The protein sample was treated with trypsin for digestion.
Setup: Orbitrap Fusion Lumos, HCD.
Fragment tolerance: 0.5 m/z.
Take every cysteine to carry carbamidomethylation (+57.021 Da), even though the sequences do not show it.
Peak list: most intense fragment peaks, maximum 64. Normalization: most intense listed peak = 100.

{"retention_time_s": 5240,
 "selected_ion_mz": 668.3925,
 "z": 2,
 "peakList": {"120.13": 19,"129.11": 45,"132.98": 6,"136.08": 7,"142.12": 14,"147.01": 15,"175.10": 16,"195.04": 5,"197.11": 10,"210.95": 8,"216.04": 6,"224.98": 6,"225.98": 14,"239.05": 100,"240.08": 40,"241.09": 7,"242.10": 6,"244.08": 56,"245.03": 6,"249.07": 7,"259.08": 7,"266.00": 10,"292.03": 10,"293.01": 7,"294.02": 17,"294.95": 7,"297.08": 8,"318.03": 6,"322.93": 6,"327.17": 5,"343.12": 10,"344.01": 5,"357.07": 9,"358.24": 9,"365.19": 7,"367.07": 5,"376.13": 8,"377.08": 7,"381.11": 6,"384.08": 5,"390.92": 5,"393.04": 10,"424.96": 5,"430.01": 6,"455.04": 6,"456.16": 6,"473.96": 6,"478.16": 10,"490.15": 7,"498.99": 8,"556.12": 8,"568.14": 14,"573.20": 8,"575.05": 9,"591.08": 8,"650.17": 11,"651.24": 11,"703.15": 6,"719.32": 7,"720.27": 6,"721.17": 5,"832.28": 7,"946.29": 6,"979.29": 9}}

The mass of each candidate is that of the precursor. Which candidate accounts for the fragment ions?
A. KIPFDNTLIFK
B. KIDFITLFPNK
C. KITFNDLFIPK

KITFNDLFIPK, option C.

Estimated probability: 99%
Interpreted peaks:
y1 147.01
y2 244.08
y3 357.07
b2 242.10
b3 343.12
b6 719.32
b7 832.28
b8 979.29
y1-18 129.11
y2-18 225.98
b2-17 224.98
imm. F 120.13